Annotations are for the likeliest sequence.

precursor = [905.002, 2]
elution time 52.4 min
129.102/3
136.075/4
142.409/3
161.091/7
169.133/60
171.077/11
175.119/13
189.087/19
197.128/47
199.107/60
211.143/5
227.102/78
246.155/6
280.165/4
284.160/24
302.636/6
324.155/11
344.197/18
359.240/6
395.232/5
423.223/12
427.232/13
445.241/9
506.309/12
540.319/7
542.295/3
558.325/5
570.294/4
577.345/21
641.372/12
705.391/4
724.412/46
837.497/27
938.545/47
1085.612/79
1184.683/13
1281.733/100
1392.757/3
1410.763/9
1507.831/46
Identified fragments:
y1 +R 175.119
y2 +A 246.155
y3 +L 359.240
y4 +F 506.309
y5 +A 577.345
y6 +F 724.412
y7 +L 837.497
y8 +T 938.545
y9 +F 1085.612
y10 +V 1184.683
y11 +P 1281.733
y11(2+) 641.372
y13 +PE 1507.831
b2 +TS 189.087
y12-18 1392.757
b2-18 171.077
b3-18 284.160
a2 161.091
PV-28 internal 169.133
PV internal 197.128
PE-28 internal 199.107
IP internal 211.143
PE internal 227.102
PEP internal 324.155
PVF internal 344.197
PEPV internal 423.223
PVFT internal 445.241
PVFTL internal 558.325
PEPVF internal 570.294
PVFTLF internal 705.391
Proposed peptide: TSIPEPVFTLFAFLAR (confidence 99%)
Mods: none | Chemical formula: C88H133N19O22 | Monoisotopic mass: 1807.9873 Da | Matched intensity: 93% | Bonds covered: 13 of 15 | Protein match: RhoGAP (EmuJ_001146600, A0A068YNS9) | Species: Echinococcus multilocularis

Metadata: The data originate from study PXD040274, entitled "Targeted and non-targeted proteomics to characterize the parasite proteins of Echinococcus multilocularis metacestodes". Sample species: Echinococcus multilocularis. Enzymatic digestion was performed using trypsin. For these spectra the fragmentation method was HCD.